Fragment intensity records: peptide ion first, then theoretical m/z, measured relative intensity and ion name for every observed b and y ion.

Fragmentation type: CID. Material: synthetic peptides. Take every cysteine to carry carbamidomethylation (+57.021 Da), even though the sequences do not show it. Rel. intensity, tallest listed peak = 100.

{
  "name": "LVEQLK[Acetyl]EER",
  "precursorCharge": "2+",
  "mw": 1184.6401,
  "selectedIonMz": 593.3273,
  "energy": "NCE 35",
  "peaks": [[175.119, 5, "y1"], [213.160, 20, "b2"], [302.158, 93, "y4 2+"], [304.162, 26, "y2"], [342.202, 11, "b3"], [358.701, 18, "y5 2+"], [377.229, 8, "b6 2+"], [422.730, 8, "y6 2+"], [433.204, 58, "y3"], [470.261, 22, "b4"], [487.251, 53, "y7 2+"], [506.271, 3, "b8 2+"], [536.785, 20, "y8 2+"], [583.345, 67, "b5"], [603.310, 66, "y4"], [716.394, 38, "y5"], [753.451, 27, "b6"], [844.452, 46, "y6"], [882.493, 18, "b7"], [973.495, 100, "y7"], [1011.536, 10, "b8"], [1072.563, 4, "y8"]]
}

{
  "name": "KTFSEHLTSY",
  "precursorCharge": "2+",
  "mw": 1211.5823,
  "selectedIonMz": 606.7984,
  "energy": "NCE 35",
  "peaks": [[182.081, 12, "y1"], [230.150, 5, "b2"], [269.113, 53, "y2"], [310.656, 1, "y5 2+"], [365.680, 12, "b6 2+"], [370.161, 23, "y3"], [377.218, 4, "b3"], [422.222, 23, "b7 2+"], [464.250, 70, "b4"], [472.745, 89, "b8 2+"], [483.245, 10, "y4"], [492.227, 3, "y8 2+"], [516.261, 100, "b9 2+"], [593.293, 19, "b5"], [620.304, 22, "y5"], [730.352, 49, "b6"], [749.346, 5, "y6"], [836.378, 14, "y7"], [843.436, 92, "b7"], [944.484, 61, "b8"], [983.447, 27, "y8"], [1031.516, 8, "b9"], [1084.495, 53, "y9"]]
}

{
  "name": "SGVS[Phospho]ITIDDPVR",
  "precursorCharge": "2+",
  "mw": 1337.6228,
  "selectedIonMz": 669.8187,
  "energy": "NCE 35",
  "peaks": [[244.129, 13, "b3"], [274.187, 11, "y2"], [357.693, 7, "y6 2+"], [371.240, 13, "y3"], [408.217, 14, "y7 2+"], [411.128, 21, "b4"], [464.759, 14, "y8 2+"], [486.267, 15, "y4"], [524.212, 41, "b5"], [548.258, 24, "y9 2+"], [597.792, 25, "y10 2+"], [601.294, 44, "y5"], [625.259, 56, "b6"], [626.303, 36, "y11 2+"], [714.378, 24, "y6"], [738.343, 8, "b7"], [815.426, 100, "y7"], [853.370, 10, "b8"], [928.510, 17, "y8"], [968.397, 8, "b9"], [1065.450, 8, "b10"], [1095.508, 20, "y9"], [1164.518, 9, "b11"], [1194.577, 2, "y10"]]
}

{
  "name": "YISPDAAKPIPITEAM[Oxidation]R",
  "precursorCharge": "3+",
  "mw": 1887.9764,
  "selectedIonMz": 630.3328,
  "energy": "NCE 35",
  "peaks": [[277.155, 9, "b2"], [364.187, 7, "b3"], [417.213, 13, "y7 2+"], [522.234, 3, "y4"], [528.790, 3, "b10 2+"], [586.329, 2, "y10 2+"], [621.847, 2, "y11 2+"], [623.282, 5, "y5"], [657.366, 2, "y12 2+"], [714.879, 2, "y13 2+"], [718.341, 1, "b7"], [763.406, 39, "y14 2+"], [806.922, 100, "y15 2+"], [833.419, 8, "y7"], [1043.555, 1, "y9"], [1056.572, 5, "b10"]]
}

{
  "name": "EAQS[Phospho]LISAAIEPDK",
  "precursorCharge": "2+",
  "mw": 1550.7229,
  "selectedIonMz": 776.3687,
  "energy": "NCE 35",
  "peaks": [[262.140, 2, "y2"], [329.146, 2, "b3"], [359.193, 40, "y3"], [372.200, 1, "y7 2+"], [472.258, 3, "y9 2+"], [488.235, 50, "y4"], [496.144, 3, "b4"], [601.319, 25, "y5"], [609.228, 4, "b5"], [612.300, 2, "y11 2+"], [672.356, 60, "y6"], [676.329, 16, "y12 2+"], [711.847, 20, "y13 2+"], [722.312, 24, "b6"], [743.393, 36, "y7"], [809.344, 4, "b7"], [830.425, 100, "y8"], [880.381, 4, "b8"], [943.509, 37, "y9"], [951.418, 7, "b9"], [1056.594, 6, "y10"], [1064.502, 13, "b10"], [1193.545, 16, "b11"], [1223.592, 3, "y11"], [1405.625, 1, "b13"]]
}

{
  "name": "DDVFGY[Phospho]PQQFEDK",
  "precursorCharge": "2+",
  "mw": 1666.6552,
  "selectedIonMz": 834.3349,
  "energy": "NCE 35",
  "peaks": [[262.140, 6, "y2"], [330.130, 15, "b3"], [391.182, 5, "y3"], [446.214, 1, "y7 2+"], [477.198, 12, "b4"], [534.219, 6, "b5"], [538.251, 13, "y4"], [596.240, 4, "y9 2+"], [666.309, 7, "y5"], [669.774, 78, "y10 2+"], [719.308, 23, "y11 2+"], [777.249, 79, "b6"], [794.368, 23, "y6"], [874.302, 6, "b7"], [891.421, 100, "y7"], [1002.360, 6, "b8"], [1130.419, 16, "b9"], [1134.450, 19, "y8"], [1191.472, 67, "y9"], [1277.487, 8, "b10"], [1338.540, 15, "y10"], [1406.530, 8, "b11"], [1437.609, 2, "y11"], [1521.557, 3, "b12"]]
}

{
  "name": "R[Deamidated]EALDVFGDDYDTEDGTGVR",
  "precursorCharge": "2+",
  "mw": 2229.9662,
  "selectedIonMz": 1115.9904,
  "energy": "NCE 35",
  "peaks": [[331.209, 3, "y3"], [358.172, 2, "b3"], [432.257, 1, "y4"], [471.256, 3, "b4"], [489.278, 18, "y5"], [586.283, 3, "b5"], [604.305, 17, "y6"], [685.352, 3, "b6"], [700.284, 1, "y13 2+"], [733.348, 10, "y7"], [773.818, 2, "y14 2+"], [814.342, 2, "b14 2+"], [823.352, 2, "y15 2+"], [832.420, 3, "b7"], [834.395, 27, "y8"], [871.855, 2, "b15 2+"], [880.866, 2, "y16 2+"], [889.441, 2, "b8"], [937.408, 7, "y17 2+"], [949.422, 25, "y9"], [950.890, 8, "b17 2+"], [972.927, 9, "y18 2+"], [1004.468, 3, "b9"], [1028.935, 5, "b19 2+"], [1037.448, 16, "y19 2+"], [1227.512, 22, "y11"], [1282.559, 3, "b11"], [1342.539, 16, "y12"], [1397.586, 6, "b12"], [1399.561, 100, "y13"], [1498.633, 1, "b13"], [1546.629, 98, "y14"], [1627.676, 3, "b14"], [1645.698, 23, "y15"], [1742.703, 6, "b15"], [1760.725, 24, "y16"], [1873.809, 5, "y17"], [1900.772, 1, "b17"], [1944.846, 4, "y18"]]
}

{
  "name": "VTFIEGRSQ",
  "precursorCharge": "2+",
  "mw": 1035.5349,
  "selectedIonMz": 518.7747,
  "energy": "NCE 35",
  "peaks": [[201.123, 15, "b2"], [234.108, 9, "y2"], [345.182, 2, "y6 2+"], [348.192, 14, "b3"], [390.210, 10, "y3"], [402.224, 2, "b7 2+"], [418.717, 69, "y7 2+"], [445.740, 4, "b8 2+"], [447.231, 86, "y4"], [461.276, 31, "b4"], [469.241, 17, "y8 2+"], [576.274, 100, "y5"], [590.318, 32, "b5"], [647.340, 5, "b6"], [689.358, 45, "y6"], [803.441, 15, "b7"], [836.426, 52, "y7"], [890.473, 7, "b8"], [937.474, 4, "y8"]]
}

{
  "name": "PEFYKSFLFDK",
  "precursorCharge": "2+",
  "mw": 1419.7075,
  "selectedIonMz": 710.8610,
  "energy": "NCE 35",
  "peaks": [[227.103, 29, "b2"], [262.140, 16, "y2"], [374.171, 36, "b3"], [376.684, 3, "b6 2+"], [409.208, 25, "y3"], [442.747, 3, "y7 2+"], [450.219, 1, "b7 2+"], [506.761, 2, "b8 2+"], [522.292, 17, "y4"], [524.279, 5, "y8 2+"], [537.234, 19, "b4"], [580.295, 7, "b9 2+"], [597.813, 100, "y9 2+"], [637.808, 14, "b10 2+"], [662.335, 45, "y10 2+"], [665.329, 29, "b5"], [669.361, 23, "y5"], [752.361, 5, "b6"], [756.393, 86, "y6"], [884.488, 60, "y7"], [899.430, 9, "b7"], [1012.514, 29, "b8"], [1047.551, 54, "y8"], [1159.582, 28, "b9"], [1194.619, 84, "y9"], [1274.609, 32, "b10"], [1323.662, 7, "y10"]]
}

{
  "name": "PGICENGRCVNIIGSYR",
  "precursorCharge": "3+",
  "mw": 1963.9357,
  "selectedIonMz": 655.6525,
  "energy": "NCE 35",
  "peaks": [[268.166, 3, "b3"], [338.182, 2, "y2"], [411.727, 1, "y7 2+"], [425.214, 3, "y3"], [428.196, 3, "b4"], [442.706, 7, "b8 2+"], [461.261, 1, "y8 2+"], [482.236, 35, "y4"], [522.721, 6, "b9 2+"], [541.277, 3, "y9 2+"], [557.239, 6, "b5"], [572.255, 17, "b10 2+"], [595.320, 36, "y5"], [619.327, 6, "y10 2+"], [629.277, 51, "b11 2+"], [647.838, 56, "y11 2+"], [671.282, 8, "b6"], [685.819, 26, "b12 2+"], [704.859, 29, "y12 2+"], [708.404, 11, "y6"], [728.303, 3, "b7"], [742.361, 11, "b13 2+"], [769.381, 27, "y13 2+"], [770.872, 13, "b14 2+"], [814.388, 1, "b15 2+"], [822.447, 20, "y7"], [849.396, 100, "y14 2+"], [884.404, 2, "b8"], [895.919, 1, "b16 2+"], [905.938, 40, "y15 2+"], [921.515, 3, "y8"], [934.449, 65, "y16 2+"], [1081.546, 2, "y9"], [1143.503, 2, "b10"]]
}